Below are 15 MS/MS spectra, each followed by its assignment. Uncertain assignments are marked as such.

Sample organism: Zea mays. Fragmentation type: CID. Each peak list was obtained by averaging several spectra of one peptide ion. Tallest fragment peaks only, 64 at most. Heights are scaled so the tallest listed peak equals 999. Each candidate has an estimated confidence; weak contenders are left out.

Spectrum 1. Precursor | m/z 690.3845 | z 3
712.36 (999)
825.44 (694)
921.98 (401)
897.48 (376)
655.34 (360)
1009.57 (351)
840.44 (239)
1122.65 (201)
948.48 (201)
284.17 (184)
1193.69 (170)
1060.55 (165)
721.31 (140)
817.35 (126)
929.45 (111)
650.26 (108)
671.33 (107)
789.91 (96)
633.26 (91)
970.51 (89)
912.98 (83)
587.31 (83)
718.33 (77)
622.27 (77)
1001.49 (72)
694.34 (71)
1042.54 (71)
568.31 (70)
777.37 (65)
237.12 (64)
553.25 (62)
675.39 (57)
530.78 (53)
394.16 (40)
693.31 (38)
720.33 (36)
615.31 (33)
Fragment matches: 712.36 -> y7, 825.44 -> y8, 921.98 -> y18++, 655.34 -> y6, 1009.57 -> y10, 840.44 -> y17++, 1122.65 -> y11, 284.17 -> y2, 1193.69 -> y12, 1060.55 -> b10, 929.45 -> b9-H2O, 789.91 -> y16++, 912.98 -> y18-H2O++, 587.31 -> b5-H2O, 694.34 -> y7-H2O, 1042.54 -> b10-H2O, 568.31 -> y5, 777.37 -> b7, 675.39 -> y14++, 720.33 -> b6
Putative peptide: LLYTNN[+0.9840]GVALLALGSNAVHK (0.80); else LLYTN[+0.9840]NGVALLALGSNAVHK (0.15)
The peaks do not settle the modification site.

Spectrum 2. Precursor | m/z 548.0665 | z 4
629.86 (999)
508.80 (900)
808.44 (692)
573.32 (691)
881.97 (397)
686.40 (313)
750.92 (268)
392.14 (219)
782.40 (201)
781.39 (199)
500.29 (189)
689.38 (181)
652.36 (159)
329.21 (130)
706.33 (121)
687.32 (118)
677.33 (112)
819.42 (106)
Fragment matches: 629.86 -> y10++, 508.80 -> y8++, 808.44 -> y13++, 573.32 -> y9++, 881.97 -> y14++, 686.40 -> y11++, 750.92 -> y12++, 392.14 -> int FDE, 500.29 -> y8-NH3++, 689.38 -> b6
Putative peptide: LISLFDELIEPQHLRPIR (0.90)

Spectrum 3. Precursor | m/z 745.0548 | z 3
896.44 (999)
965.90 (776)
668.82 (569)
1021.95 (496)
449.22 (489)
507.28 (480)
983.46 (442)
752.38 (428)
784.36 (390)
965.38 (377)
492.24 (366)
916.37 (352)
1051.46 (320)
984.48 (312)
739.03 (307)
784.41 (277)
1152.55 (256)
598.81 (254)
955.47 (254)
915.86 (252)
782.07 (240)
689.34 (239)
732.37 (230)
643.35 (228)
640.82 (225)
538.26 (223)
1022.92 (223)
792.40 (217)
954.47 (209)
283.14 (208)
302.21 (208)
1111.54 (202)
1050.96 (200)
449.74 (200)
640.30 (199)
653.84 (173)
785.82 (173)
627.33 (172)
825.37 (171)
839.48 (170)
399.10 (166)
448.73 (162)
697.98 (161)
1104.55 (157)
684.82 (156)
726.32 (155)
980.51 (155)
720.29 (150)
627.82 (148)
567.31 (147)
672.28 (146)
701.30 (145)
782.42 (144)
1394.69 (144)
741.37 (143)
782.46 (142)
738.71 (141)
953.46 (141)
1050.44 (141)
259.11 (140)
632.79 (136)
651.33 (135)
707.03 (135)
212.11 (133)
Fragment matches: 752.38 -> y6, 739.03 -> prec-H2O+++, 1152.55 -> y10, 598.81 -> b11++, 689.34 -> y12-NH3++, 732.37 -> b14-H2O++, 643.35 -> b6, 538.26 -> y4, 627.33 -> b12++, 839.48 -> b8, 684.82 -> b13++, 980.51 -> y8, 1394.69 -> y12, 741.37 -> b14++, 632.79 -> y11-NH3++, 651.33 -> y5, 707.03 -> y19+++, 212.11 -> b2
Putative peptide: NPFGKVPVLEDGDLTLFESR (0.99)

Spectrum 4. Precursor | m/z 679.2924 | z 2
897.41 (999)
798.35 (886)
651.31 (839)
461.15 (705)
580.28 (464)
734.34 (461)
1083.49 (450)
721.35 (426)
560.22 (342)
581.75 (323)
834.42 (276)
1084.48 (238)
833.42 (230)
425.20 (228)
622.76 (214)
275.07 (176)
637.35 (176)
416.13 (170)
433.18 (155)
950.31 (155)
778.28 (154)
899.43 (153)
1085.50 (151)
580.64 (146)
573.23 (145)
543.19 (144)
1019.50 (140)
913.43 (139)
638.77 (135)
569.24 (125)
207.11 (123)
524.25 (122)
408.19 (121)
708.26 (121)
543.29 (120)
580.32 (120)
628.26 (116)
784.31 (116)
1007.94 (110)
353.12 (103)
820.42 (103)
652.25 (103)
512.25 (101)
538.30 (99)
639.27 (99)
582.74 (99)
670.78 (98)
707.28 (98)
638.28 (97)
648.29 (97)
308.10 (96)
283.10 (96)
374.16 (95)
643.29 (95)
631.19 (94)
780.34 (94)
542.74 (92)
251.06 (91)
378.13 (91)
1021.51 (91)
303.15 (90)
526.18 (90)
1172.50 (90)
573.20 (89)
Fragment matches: 897.41 -> y9, 798.35 -> y8, 651.31 -> y7, 461.15 -> b3, 580.28 -> y6, 734.34 -> y8-CH4SO, 1083.49 -> y10, 560.22 -> b4, 1084.48 -> y10 M+1, 833.42 -> y9-CH4SO, 275.07 -> b2, 433.18 -> int WVM[+15.9949], 778.28 -> b6, 1085.50 -> y10 M+2, 543.19 -> b4-NH3, 1019.50 -> y10-CH4SO, 670.78 -> prec-NH3++, 780.34 -> y8-H2O
Putative peptide: NC[+57.0215]WVM[+15.9949]AGGFSGR (0.90)

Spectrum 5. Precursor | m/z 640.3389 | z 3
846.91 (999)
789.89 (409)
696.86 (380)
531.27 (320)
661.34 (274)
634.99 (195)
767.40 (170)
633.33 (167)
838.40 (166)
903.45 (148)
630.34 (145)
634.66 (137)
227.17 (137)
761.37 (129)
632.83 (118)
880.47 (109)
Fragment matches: 846.91 -> y16++, 789.89 -> y15++, 696.86 -> y13++, 531.27 -> y5, 661.34 -> y12++, 634.99 -> prec-NH3+++ M+1, 767.40 -> y7, 633.33 -> y11++ M+1, 838.40 -> y16-NH3++, 903.45 -> y17++, 630.34 -> y6, 634.66 -> prec-NH3+++, 227.17 -> b2, 761.37 -> y14++, 632.83 -> y11++, 880.47 -> y8
Putative peptide: LLNGEAGPWTIHVPTGEK (0.99)

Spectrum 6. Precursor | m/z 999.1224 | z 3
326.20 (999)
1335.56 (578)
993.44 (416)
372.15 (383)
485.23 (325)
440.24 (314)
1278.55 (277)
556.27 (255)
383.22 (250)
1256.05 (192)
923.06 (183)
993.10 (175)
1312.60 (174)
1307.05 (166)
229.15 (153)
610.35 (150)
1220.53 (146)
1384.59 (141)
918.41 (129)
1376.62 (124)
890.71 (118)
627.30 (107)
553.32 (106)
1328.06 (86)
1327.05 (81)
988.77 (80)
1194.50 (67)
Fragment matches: 326.20 -> y3, 1335.56 -> b24++, 993.44 -> prec-NH3+++, 372.15 -> b3, 485.23 -> b4, 440.24 -> y5, 1278.55 -> b22++, 556.27 -> b5, 383.22 -> y4, 1256.05 -> y23++, 993.10 -> prec-H2O+++, 1312.60 -> y24++, 1307.05 -> b23++, 229.15 -> y2, 610.35 -> y7, 1220.53 -> y22++, 1376.62 -> y25++, 627.30 -> b6, 553.32 -> y6, 1327.05 -> b24-NH3++
Putative peptide: NEQLAANYLLDHMHEFDNDDGLGGPPL (0.90)

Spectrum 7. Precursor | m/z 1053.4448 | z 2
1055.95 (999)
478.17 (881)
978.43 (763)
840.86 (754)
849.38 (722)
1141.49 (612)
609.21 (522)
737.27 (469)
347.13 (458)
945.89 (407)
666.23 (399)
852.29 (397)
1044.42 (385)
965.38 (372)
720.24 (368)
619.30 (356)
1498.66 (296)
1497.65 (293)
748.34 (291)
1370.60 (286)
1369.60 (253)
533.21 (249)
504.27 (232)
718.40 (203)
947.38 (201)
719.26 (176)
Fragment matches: 478.17 -> b4, 978.43 -> y8, 849.38 -> y7, 1141.49 -> y9, 609.21 -> b5, 737.27 -> b7, 347.13 -> b3, 945.89 -> y16++, 666.23 -> b6, 852.29 -> b8, 1044.42 -> prec-H2O++, 965.38 -> b9, 720.24 -> b7-NH3, 619.30 -> y5, 1498.66 -> y13 M+1, 1497.65 -> y13, 748.34 -> y6, 1370.60 -> y11 M+1, 1369.60 -> y11, 504.27 -> y4, 719.26 -> b7-H2O
Putative peptide: NTMMMGADLYETEDEISR (0.99)

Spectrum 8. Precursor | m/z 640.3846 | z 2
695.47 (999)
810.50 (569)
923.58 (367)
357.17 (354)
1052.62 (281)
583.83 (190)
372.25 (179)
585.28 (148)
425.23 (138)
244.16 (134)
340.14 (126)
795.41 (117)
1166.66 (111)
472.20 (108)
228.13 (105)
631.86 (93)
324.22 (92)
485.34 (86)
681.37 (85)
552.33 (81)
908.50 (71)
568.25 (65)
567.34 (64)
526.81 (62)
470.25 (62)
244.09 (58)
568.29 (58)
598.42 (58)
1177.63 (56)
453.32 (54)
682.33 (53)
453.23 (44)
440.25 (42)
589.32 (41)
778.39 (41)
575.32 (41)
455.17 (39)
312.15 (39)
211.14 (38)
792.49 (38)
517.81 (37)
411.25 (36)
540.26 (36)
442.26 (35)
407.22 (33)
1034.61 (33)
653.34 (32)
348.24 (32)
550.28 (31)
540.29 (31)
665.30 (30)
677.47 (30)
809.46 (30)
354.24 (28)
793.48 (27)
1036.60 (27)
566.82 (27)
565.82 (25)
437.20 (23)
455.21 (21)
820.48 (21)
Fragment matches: 695.47 -> y6, 810.50 -> y7, 923.58 -> y8, 357.17 -> b3, 1052.62 -> y9, 583.83 -> y10++, 372.25 -> y3, 585.28 -> b5, 244.16 -> y2, 340.14 -> b3-NH3, 795.41 -> b7, 1166.66 -> y10, 472.20 -> int NELD, 228.13 -> b2, 631.86 -> prec-NH3++, 324.22 -> int PLL, 485.34 -> y4, 908.50 -> b8, 568.25 -> b5-NH3, 526.81 -> y9++, 470.25 -> b4, 244.09 -> int NE, 598.42 -> y5, 682.33 -> b6, 453.23 -> b4-NH3, 778.39 -> b7-NH3, 575.32 -> y10-NH3++, 211.14 -> int PL, 792.49 -> y7-H2O, 517.81 -> y9-H2O++, 442.26 -> a4, 1034.61 -> y9-H2O, 348.24 -> y6++, 665.30 -> b6-NH3, 354.24 -> y3-H2O, 1036.60 -> b9, 455.21 -> int ELDP
Putative peptide: LNELDPLLKPK (0.99)

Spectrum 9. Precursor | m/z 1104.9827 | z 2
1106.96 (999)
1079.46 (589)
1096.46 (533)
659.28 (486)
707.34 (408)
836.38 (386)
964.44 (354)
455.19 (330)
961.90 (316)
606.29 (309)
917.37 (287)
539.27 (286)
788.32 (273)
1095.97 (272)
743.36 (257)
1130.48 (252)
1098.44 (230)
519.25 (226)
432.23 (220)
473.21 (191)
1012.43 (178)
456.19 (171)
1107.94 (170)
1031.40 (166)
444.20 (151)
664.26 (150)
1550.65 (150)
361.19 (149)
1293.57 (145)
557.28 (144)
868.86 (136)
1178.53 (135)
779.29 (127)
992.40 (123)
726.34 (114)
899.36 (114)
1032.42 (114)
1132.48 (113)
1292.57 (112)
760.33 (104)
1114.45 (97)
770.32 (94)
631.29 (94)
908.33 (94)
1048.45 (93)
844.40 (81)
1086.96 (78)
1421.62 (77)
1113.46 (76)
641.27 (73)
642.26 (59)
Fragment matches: 1079.46 -> y9, 1096.46 -> prec-NH3++, 659.28 -> b5, 707.34 -> y6, 836.38 -> y7, 964.44 -> y8, 455.19 -> b4-H2O, 961.90 -> y15++, 606.29 -> y5, 917.37 -> b7, 788.32 -> b6, 1095.97 -> prec-H2O++, 1130.48 -> b9, 519.25 -> y4, 432.23 -> y3, 473.21 -> b4, 1012.43 -> y16++, 456.19 -> b4-H2O M+1, 1031.40 -> b8, 1550.65 -> y13, 361.19 -> y2, 1293.57 -> y11 M+1, 868.86 -> y14++, 1178.53 -> y10, 899.36 -> b7-H2O, 1032.42 -> b8 M+1, 1292.57 -> y11, 760.33 -> a6, 1114.45 -> b9-NH3 M+1, 770.32 -> b6-H2O, 631.29 -> a5, 1421.62 -> y12, 1113.46 -> b9-NH3, 641.27 -> b5-H2O, 642.26 -> b5-NH3
Putative peptide: NATWWEENVDQETSSAWR (0.99)

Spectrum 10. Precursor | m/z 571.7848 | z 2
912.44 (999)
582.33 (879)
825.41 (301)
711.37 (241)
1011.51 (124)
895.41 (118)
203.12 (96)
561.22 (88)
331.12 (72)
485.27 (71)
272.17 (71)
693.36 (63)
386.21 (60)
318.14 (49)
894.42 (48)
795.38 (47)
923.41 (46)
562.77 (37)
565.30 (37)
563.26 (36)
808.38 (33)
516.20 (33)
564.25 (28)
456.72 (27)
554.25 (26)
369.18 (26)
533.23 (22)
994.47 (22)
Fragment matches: 912.44 -> y8, 582.33 -> y5, 825.41 -> y7, 711.37 -> y6, 1011.51 -> y9, 895.41 -> y8-NH3, 203.12 -> a2, 561.22 -> b5, 331.12 -> int SNE, 485.27 -> y4, 272.17 -> y2, 693.36 -> y6-H2O, 386.21 -> y3, 318.14 -> b3, 894.42 -> y8-H2O, 562.77 -> prec-H2O++, 565.30 -> y5-NH3, 563.26 -> prec-NH3++, 808.38 -> y7-NH3, 456.72 -> y8++, 369.18 -> y3-NH3, 533.23 -> a5, 994.47 -> y9-NH3
Putative peptide: MVSNEPVNPR (0.99)

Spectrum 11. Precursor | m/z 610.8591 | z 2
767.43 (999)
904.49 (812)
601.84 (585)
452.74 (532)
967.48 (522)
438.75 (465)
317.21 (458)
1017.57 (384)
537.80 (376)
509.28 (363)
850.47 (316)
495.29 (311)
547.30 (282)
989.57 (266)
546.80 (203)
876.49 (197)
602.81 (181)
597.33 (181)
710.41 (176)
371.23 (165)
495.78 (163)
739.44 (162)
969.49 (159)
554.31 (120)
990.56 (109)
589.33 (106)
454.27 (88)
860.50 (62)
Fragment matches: 767.43 -> b7, 904.49 -> b8, 601.84 -> prec-H2O++, 452.74 -> b8++, 317.21 -> y3, 1017.57 -> b9, 537.80 -> b10++, 509.28 -> b9++, 850.47 -> y8, 989.57 -> a9, 876.49 -> a8, 597.33 -> b5, 710.41 -> b6, 371.23 -> b3, 739.44 -> a7, 554.31 -> y10++, 990.56 -> a9 M+1, 454.27 -> y4
Putative peptide: LTRPELGHLGK (0.99)

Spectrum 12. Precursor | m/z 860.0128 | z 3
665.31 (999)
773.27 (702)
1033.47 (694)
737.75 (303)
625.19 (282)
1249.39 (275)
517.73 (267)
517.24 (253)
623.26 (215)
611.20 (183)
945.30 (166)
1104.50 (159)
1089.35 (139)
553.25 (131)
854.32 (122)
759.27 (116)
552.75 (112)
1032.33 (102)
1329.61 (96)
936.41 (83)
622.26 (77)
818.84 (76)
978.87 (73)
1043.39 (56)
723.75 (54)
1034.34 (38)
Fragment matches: 665.31 -> y13++, 773.27 -> b14++, 1033.47 -> y10, 737.75 -> b13++, 625.19 -> b11++, 1249.39 -> b11, 517.73 -> y10++ M+1, 517.24 -> y10++, 945.30 -> b8, 1104.50 -> y11, 1089.35 -> b10, 553.25 -> y11++ M+1, 854.32 -> prec-NH3+++, 552.75 -> y11++, 1032.33 -> b9, 1329.61 -> y13, 936.41 -> y9, 622.26 -> y6, 978.87 -> b18++, 1043.39 -> b19++
Putative peptide: N[+0.9840]C[+57.0215]GHC[+57.0215]SDLSGC[+57.0215]PQAPSNIEGDSSK (0.90)

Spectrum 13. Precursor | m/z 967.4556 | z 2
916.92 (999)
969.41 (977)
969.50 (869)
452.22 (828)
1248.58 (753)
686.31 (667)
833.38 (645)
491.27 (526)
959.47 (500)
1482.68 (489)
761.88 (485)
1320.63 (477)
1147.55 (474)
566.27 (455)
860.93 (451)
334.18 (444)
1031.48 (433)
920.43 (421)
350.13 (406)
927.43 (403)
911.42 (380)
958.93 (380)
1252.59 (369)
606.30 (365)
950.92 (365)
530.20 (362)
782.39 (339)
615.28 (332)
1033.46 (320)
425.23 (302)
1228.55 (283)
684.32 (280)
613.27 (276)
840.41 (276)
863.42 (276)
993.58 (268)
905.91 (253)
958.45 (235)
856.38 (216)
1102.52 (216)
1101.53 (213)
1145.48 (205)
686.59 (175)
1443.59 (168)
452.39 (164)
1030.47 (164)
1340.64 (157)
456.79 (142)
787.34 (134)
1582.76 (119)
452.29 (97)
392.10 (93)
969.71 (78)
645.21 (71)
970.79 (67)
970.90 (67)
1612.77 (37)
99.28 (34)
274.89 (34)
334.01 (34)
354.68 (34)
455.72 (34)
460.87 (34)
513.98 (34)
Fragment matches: 452.22 -> b4, 1248.58 -> y12, 686.31 -> b6, 833.38 -> b7, 491.27 -> y5, 1482.68 -> y14, 958.93 -> prec-NH3++, 606.30 -> y6, 782.39 -> y15-H2O++, 615.28 -> b5, 1033.46 -> b9, 958.45 -> prec-H2O++, 1101.53 -> y11, 1443.59 -> b13, 1030.47 -> y10
Putative peptide: NTHVYAFAEHGTDLGSSK (0.90)

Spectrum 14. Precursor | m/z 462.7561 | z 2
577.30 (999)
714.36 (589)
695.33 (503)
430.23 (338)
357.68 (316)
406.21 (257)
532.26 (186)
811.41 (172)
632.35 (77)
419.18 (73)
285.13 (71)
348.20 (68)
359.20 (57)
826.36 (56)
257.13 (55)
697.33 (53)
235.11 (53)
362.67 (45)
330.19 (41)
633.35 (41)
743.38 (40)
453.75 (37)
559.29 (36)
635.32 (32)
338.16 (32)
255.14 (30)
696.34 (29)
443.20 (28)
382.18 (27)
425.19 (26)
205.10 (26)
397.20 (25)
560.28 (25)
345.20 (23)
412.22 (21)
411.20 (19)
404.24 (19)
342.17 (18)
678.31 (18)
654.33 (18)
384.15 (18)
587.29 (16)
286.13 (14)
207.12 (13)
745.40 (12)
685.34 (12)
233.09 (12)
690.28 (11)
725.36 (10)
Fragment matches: 577.30 -> y5, 714.36 -> y6, 430.23 -> y4, 357.68 -> y6++, 406.21 -> y7++, 811.41 -> y7, 285.13 -> int HF, 348.20 -> b3, 359.20 -> y3, 257.13 -> int HF-CO, 697.33 -> y6-NH3, 235.11 -> int PH, 330.19 -> b3-H2O, 453.75 -> prec-H2O++, 559.29 -> y5-H2O, 635.32 -> b6-H2O, 255.14 -> y2-NH3, 696.34 -> y6-H2O, 443.20 -> int HFAS, 382.18 -> int PHF, 397.20 -> y7-H2O++, 560.28 -> y5-NH3, 412.22 -> y4-H2O, 342.17 -> y3-NH3, 286.13 -> int HF M+1, 207.12 -> int PH-CO
Putative peptide: LPHFASPR (0.99)

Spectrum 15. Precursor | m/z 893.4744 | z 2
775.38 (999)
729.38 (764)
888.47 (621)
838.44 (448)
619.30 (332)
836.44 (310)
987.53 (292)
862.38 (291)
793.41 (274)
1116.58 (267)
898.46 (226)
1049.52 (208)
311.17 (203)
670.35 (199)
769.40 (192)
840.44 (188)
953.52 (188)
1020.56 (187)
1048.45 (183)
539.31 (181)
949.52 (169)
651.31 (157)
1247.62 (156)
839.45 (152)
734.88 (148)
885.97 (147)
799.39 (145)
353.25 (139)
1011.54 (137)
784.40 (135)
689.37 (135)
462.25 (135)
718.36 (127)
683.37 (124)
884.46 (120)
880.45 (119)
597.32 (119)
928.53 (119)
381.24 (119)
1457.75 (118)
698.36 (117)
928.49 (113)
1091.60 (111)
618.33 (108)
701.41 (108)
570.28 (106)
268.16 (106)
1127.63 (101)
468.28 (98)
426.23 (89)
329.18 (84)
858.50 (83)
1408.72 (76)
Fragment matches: 775.38 -> y7, 729.38 -> y13++, 888.47 -> y8, 619.30 -> y5, 987.53 -> y9, 793.41 -> y14++, 1116.58 -> y10, 898.46 -> b8, 311.17 -> b3-H2O, 670.35 -> b6, 539.31 -> b5, 1247.62 -> y11, 799.39 -> b7, 1011.54 -> b9, 784.40 -> y14-H2O++, 718.36 -> y6, 683.37 -> int PLMEVL, 884.46 -> prec-H2O++, 880.45 -> b8-H2O, 1457.75 -> y13, 570.28 -> int PLMEV, 426.23 -> b4, 329.18 -> b3
Putative peptide: LSQPLMEVLGVEVDTR (0.99)